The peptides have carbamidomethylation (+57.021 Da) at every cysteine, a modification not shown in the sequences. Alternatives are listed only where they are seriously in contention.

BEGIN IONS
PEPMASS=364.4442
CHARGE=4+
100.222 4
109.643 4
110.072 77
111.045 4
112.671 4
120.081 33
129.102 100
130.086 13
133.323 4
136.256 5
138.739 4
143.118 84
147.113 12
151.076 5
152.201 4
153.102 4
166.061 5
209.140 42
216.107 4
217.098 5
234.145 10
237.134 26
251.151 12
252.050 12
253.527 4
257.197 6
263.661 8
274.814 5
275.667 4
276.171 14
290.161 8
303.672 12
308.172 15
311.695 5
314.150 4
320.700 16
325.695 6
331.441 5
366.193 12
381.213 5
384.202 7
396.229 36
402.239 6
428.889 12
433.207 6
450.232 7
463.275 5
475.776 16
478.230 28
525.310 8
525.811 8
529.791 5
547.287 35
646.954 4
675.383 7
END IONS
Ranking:
1) GIHVFKKPS[Phospho]FSK, probability 0.98
Modifications: phosphorylation on S9
Chemical formula: C66H104N17O18P
Cleavages seen: 5 of 11
Taxon: Homo sapiens
What each peak is: 147.113 y(1); 234.145 y(2); 381.213 y(3); 428.889 y(10)^3+; 308.172 b(3); 129.102 y(1)-18; 130.086 y(1)-17; 450.232 y(4)-98; 547.287 y(5)-98; 675.383 y(6)-98; 402.239 y(7)-98^2+; 475.776 y(8)-98^2+; 525.310 y(9)-98^2+; 153.102 b(2)-18; 290.161 b(3)-18; 143.118 a(2); 209.140 internal HV-28; 237.134 internal HV; 251.151 internal IH; 257.197 internal KK; 276.171 internal FK; 384.202 internal HVF; 110.072 immonium H; 120.081 immonium F; 525.811 y(9)-98^2+ 13C

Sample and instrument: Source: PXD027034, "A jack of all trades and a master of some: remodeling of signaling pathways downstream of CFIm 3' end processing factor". This sample is of Homo sapiens origin. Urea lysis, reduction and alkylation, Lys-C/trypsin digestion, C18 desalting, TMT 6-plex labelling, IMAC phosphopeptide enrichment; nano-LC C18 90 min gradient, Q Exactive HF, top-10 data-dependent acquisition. Sample details: material: cultured cells (cell line). The spectra were recorded on Q Exactive HF.